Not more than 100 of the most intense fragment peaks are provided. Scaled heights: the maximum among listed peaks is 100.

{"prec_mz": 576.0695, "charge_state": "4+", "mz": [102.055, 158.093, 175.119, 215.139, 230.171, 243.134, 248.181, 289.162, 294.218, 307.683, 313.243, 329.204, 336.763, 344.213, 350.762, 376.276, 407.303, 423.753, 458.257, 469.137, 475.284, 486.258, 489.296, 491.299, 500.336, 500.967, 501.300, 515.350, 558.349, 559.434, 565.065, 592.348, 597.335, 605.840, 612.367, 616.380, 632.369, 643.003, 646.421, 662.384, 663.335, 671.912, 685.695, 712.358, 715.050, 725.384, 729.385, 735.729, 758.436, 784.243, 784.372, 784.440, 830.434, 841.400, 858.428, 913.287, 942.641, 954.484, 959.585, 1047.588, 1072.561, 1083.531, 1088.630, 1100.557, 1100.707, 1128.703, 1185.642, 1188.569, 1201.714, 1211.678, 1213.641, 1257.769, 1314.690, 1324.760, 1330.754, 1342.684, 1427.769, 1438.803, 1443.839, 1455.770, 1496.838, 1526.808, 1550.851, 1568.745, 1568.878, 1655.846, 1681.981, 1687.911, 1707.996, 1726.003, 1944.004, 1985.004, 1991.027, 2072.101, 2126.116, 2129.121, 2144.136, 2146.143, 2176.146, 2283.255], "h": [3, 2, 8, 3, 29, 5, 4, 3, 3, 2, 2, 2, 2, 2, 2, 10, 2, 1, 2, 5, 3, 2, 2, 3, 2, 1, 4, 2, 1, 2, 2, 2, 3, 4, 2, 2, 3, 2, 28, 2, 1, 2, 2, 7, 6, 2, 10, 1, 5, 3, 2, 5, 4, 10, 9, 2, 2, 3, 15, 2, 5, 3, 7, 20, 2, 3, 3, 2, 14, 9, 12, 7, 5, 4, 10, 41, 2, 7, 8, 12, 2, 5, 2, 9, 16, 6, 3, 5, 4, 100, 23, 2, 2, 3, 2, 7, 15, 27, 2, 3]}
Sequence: [TMT6plex]-NNRDELELELAENRK[TMT6plex]
ID confidence: 0.99
Precursor mass error: -0.1 ppm; Precursor neutral mass: 2300.249 Da
Annotation: 376.276: y1 +K[TMT6plex], 646.421: y3 +NR, 423.753: y5^2 +AE, 959.585: y6 +L, 1088.630: y7 +E, 1201.714: y8 +L, 1330.754: y9 +E, 1443.839: y10 +L, 1687.911: y12 +DE, 344.213: b1 +[TMT6plex]-N, 458.257: b2 +N, 307.683: b3^2 +R, 729.385: b4 +D, 858.428: b5 +E, 486.258: b6^2 +L, 1100.557: b7 +E, 1213.641: b8 +L, 1342.684: b9 +E, 1455.770: b10 +L, 1526.808: b11 +A, 1655.846: b12 +E, 515.350: y2-17, 758.436: y4-17, 597.335: b3-17, 712.358: b4-17, 841.400: b5-17, 954.484: b6-17, 1083.531: b7-17, 663.335: b9-17^2, 830.434: a5, 1072.561: a7, 1185.642: a8, 1314.690: a9, 1427.769: a10, 102.055: immonium E, 230.171: whole tag

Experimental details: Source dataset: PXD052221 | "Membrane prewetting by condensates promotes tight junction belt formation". This sample is of Canis lupus familiaris origin. The protease here was trypsin. Acquisition instrument: Orbitrap Fusion Lumos.